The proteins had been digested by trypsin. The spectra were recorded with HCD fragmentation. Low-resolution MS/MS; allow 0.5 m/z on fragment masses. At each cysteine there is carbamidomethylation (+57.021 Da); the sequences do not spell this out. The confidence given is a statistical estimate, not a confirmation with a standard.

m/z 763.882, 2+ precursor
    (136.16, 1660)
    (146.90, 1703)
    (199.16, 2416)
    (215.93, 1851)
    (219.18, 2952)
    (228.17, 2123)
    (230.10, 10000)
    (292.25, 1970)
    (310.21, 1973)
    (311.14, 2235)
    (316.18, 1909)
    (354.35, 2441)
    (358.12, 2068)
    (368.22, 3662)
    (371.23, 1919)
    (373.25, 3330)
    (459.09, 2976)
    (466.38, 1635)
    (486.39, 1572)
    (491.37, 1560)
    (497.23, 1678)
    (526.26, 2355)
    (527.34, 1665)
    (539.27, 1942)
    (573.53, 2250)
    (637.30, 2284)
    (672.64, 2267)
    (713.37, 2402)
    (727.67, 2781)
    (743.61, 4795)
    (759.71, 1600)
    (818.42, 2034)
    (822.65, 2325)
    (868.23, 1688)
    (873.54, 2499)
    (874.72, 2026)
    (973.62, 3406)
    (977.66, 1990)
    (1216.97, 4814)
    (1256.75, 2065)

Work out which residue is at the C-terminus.
That is lysine (K).

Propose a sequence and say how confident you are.
#1 YM[+15.9949]GWTEAADLILK (99%)

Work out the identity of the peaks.
| m/z | ion |
|---|---|
| 311.14 | b2 |
| 368.22 | b3 |
| 373.25 | y3 |
| 486.39 | y4 |
| 526.26 | a4 |
| 637.30 | b5-H2O |
| 672.64 | y6 |
| 743.61 | y7 |
| 973.62 | y9 |
| 1216.97 | y11 |

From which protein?
Isocitrate dehydrogenase [NADP] (DR_1540, Q9RU54), residues 377 to 389.

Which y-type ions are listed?
y3, y4, y6, y7, y9 and y11.

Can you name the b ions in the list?
b2 and b3.